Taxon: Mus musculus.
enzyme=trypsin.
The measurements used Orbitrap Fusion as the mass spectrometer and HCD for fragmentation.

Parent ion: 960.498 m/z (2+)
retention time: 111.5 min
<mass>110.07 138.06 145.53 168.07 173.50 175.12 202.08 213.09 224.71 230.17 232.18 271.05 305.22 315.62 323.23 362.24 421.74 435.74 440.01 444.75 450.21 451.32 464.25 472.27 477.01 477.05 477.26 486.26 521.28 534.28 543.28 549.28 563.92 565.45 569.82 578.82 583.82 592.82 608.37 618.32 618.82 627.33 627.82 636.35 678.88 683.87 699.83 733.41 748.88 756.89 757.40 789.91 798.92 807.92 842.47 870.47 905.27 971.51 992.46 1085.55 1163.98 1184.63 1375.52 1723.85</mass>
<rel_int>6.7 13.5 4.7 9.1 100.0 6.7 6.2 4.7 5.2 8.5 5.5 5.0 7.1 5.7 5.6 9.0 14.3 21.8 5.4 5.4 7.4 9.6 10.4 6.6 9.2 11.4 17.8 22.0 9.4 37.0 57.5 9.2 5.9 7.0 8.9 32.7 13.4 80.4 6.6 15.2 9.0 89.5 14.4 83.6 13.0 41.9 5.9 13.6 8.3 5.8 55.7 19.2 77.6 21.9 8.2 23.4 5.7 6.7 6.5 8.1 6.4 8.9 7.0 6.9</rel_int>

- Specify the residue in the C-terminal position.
  S, serine.

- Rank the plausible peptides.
  [+304.2071]-TTEPHTNVSIETISS
Probability: 0.98

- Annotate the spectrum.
  627.33 b(9)-H2O²⁺, 636.35 b(3), 592.82 b(8)²⁺, 798.92 b(12)-H2O²⁺, 543.28 b(7)²⁺, 757.40 b(11)²⁺, 683.87 b(10)-H2O²⁺, 534.28 b(7)-H2O²⁺, 870.47 b(5), 807.92 b(12)²⁺, 627.82 b(9)-NH3²⁺, 733.41 b(4), 583.82 b(8)-H2O²⁺, 549.28 internal PHTNV, 1184.63 b(8), 748.88 b(11)-NH3²⁺, 842.47 a(5), 1085.55 b(7), 450.21 internal PHTN, 305.22 whole tag, 110.07 imm H, 971.51 b(6), 608.37 a(3)